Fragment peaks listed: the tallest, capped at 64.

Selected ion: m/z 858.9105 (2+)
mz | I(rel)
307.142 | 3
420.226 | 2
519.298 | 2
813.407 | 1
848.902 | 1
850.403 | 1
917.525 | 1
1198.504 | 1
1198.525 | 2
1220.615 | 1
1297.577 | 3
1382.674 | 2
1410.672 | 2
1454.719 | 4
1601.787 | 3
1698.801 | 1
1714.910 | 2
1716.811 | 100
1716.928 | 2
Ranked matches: {"DFAYGMDRIEVLC(+57.02)K": "confident"}
Modifications: carbamidomethylation on C13 | Calculated monoisotopic mass: 1715.8011 Da | Precursor error: +3.1 ppm | Bond coverage: 7 of 13 | Organism: Chryseobacterium nematophagum
Assigned peaks: 307.142 is y2 | 420.226 is y3 | 519.298 is y4 | 850.403 is precursor-17(2+) | 917.525 is y7 | 1198.525 is b10 | 1220.615 is y10 | 1297.577 is b11 | 1382.674 is a12 | 1410.672 is b12 | 1454.719 is y12 | 1601.787 is y13 | 1716.811 is precursor

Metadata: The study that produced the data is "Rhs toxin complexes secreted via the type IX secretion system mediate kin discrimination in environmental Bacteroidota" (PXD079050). Material from Chryseobacterium nematophagum was analysed. The sample: material: culture supernatant (secreted proteins); time: overnight culture; extract: TCA precipitation. The peptides result from digestion with trypsin. The instrument in this experiment was timsTOF HT.